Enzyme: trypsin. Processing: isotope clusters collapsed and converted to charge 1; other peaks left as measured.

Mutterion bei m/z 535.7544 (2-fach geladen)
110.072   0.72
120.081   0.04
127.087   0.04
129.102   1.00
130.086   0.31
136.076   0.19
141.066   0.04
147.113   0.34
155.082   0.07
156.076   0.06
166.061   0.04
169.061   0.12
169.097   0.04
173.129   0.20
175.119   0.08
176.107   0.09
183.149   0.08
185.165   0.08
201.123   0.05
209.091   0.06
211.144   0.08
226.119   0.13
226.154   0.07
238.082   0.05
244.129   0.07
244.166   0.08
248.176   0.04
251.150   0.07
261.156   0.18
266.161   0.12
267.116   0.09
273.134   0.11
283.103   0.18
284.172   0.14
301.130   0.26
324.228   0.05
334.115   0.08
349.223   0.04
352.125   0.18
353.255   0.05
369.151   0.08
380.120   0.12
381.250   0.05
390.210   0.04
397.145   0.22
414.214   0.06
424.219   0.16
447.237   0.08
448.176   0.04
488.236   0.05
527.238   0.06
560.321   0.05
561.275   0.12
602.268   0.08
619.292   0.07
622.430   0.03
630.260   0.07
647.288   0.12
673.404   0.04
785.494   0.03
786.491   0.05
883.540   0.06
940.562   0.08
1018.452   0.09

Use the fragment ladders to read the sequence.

The precursor at m/z 535.7544, charge 2+, has a neutral mass of 1069.494 Da.

y series | from C-terminus | start H2O + H+ (19.018):
y1 147.113: +128.095 = K
y2 261.156: +114.043 = N
y3 424.219: +163.063 = Y
y4 561.275: +137.056 = H
From the final y ion to the full peptide (MH+): 509.23 = a stretch that the mass alone does not identify

The b ions, taken from the N-terminus, build up from a proton (1.007):
b(n) 169.061: +168.054 = a stretch that the mass alone does not identify
b(n) 283.103: +114.042 = N
b(n) 397.145: +114.042 = N
b(n) 647.288: +250.143 = tentatively H + L/I, order unknown
Last b -> MH+ - H2O (whole peptide): 405.20 = a stretch that the mass alone does not identify

Between the cleavages of b 397.145 and y 561.275, by the precursor mass: 113.09 = L/I

Combined: [168.054]NNLHYNK. These steps give only the mass of each gap. I and L are not distinguished.

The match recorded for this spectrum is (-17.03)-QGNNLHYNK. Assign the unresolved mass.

- (-17.03)-QG: calculated 168.053, observed 168.054
Peptide mass: 1069.494 Da (calculated).

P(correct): 0.99
Fragment annotation: immonium H = 110.072, y1-H2O = 129.102, y1-NH3 = 130.086, immonium Y = 136.076, a2 = 141.066, y1 = 147.113, b2 = 169.061, y2-NH3 = 244.129, y2 = 261.156, b3 = 283.103, a4 = 369.151, b4-NH3 = 380.120, b4 = 397.145, internal LHY = 414.214, y3 = 424.219, parent-NH3++ = 527.238, y4 = 561.275, a6 = 619.292, b6-NH3 = 630.260, b6 = 647.288